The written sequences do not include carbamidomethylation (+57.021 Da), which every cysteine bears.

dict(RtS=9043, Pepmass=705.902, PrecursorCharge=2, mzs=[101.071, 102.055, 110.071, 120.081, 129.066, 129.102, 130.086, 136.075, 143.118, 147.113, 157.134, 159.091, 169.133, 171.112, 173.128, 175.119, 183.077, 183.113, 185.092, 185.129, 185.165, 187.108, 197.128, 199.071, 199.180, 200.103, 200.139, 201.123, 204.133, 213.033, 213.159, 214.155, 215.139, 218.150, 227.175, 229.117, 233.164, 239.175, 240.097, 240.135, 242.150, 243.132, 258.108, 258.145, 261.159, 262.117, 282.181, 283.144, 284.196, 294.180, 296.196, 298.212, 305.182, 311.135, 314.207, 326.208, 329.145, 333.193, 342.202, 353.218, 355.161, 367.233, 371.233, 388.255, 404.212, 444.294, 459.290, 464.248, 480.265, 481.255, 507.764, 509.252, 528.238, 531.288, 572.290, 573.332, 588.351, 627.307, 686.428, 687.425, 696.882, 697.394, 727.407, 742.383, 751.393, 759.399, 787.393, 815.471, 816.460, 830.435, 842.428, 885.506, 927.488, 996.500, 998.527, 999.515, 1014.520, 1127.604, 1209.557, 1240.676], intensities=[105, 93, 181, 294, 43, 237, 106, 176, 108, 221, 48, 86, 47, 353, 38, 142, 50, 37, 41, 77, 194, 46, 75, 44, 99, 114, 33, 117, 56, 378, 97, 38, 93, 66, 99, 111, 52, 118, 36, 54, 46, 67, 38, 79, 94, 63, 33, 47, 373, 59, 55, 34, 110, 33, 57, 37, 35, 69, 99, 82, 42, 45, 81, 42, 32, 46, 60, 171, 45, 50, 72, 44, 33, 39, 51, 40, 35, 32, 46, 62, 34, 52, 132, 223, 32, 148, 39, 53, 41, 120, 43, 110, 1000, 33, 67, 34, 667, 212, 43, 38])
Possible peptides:
1. VALLSPAGEEVAVR (high, 99%)
Calculated monoisotopic mass: 1409.7878 Da
Share of listed intensity explained: 38%
Backbone bonds with an ion: 9 of 13
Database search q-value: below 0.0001
Organism: Danio rerio
Order not fixed by the main ion series: V1-A2, G8-E9, V11-V13
Fragment assignments: 175.12 = y1+, 444.29 = y4+, 573.33 = y5+, 759.40 = y7+, 830.44 = y8+, 927.49 = y9+, 464.25 = y9++, 1014.52 = y10+, 507.76 = y10++, 1127.60 = y11+, 1240.68 = y12+, 171.11 = b2+, 284.20 = b3+, 996.50 = y10-H2O+, 143.12 = a2+, 240.10 = int(AGE-H2O), 258.11 = int(AGE), 296.20 = int(LLS-H2O), 298.21 = int(ALL), 314.21 = int(LLS), 355.16 = int(PAGE), 102.06 = immonium E

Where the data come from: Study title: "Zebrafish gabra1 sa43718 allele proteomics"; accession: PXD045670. Organism(s): Danio rerio. The sample: material: whole brain homogenate. Proteins were cut into peptides with trypsin. Spectra from Q Exactive.